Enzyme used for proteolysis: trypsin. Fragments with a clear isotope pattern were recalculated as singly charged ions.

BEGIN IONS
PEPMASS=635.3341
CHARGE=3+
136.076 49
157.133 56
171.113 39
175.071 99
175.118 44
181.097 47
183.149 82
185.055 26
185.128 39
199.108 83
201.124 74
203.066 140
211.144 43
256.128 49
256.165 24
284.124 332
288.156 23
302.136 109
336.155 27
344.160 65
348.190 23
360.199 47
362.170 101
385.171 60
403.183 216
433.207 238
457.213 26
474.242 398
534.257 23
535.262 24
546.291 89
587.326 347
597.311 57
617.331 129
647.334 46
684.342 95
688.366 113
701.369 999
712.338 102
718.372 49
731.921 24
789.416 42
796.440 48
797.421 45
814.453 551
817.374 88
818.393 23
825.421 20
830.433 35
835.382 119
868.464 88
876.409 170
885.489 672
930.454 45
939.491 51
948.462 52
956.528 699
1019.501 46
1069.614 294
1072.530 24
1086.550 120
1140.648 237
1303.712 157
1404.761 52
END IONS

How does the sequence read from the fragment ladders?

The precursor ion (m/z 635.3341, charge 3+) has a neutral mass of 1902.980 Da.

y series, read from the C-terminus, beginning at water plus a proton (19.018):
y1 175.118: +156.100 = R
y3 360.199: +185.081 = possibly A + N, or G + Q
y4 474.242: +114.043 = N
y5 587.326: +113.084 = L/I
y6 701.369: +114.043 = N
y7 814.453: +113.084 = L/I
y8 885.489: +71.036 = A
y9 956.528: +71.039 = A
y10 1069.614: +113.086 = L/I
y11 1140.648: +71.034 = A
y12 1303.712: +163.064 = Y
y13 1404.761: +101.049 = T
Last y ion to MH+: 499.23 = an open gap

Reading the b ions from the N-terminus, with a proton (1.007) as the start:
b2 203.066: +202.059 = possibly A + M, or D + S
b3 302.136: +99.070 = V
b4 403.183: +101.047 = T
b(n) 835.382: +432.199 = an open gap
b(n) 948.462: +113.080 = L/I
b(n) 1019.501: +71.039 = A

Between the cleavages of b 403.183 and y 1404.761, by the precursor mass: 97.05 = P

These steps get as far as <gap 202.059>VTPTYALAALNLN<gap 185.081>R, leaving the gaps open. L = Leu or Ile.

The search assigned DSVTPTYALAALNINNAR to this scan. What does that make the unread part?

DS accounts for the 202.059 gap (calc. 202.059).
NA accounts for the 185.081 gap (calc. 185.080).
The whole peptide comes to 1902.980 Da, against 1902.980 measured.

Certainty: 0.99
Matched peaks:
y6	701.369
y9	956.528
y8	885.489
y7	814.453
y4	474.242
y5	587.326
b3-H2O	284.124
y10	1069.614
int PTYA	433.207
y11	1140.648
b4	403.183
y12	1303.712
b2	203.066
int PTYALA	617.331
b8	835.382
b3	302.136
int PTY	362.170
a2	175.071
y6-NH3	684.342
int PTYAL	546.291
y8-NH3	868.464
b8-H2O	817.374
int TP	199.108
int VT	201.124
int PTY-H2O	344.160
b4-H2O	385.171
int AL-CO	157.133
y13	1404.761
b9	948.462
imm Y	136.076
int TP-H2O	181.097
y3	360.199
b10	1019.501
b9-H2O	930.454
y7-NH3	797.421
y1	175.118
int TP-CO	171.113
int AL	185.128
int TYA	336.155
b2-H2O	185.055
y4-NH3	457.213
int ALA	256.165
b11-H2O	1072.530
int SVT	288.156
int YAL	348.190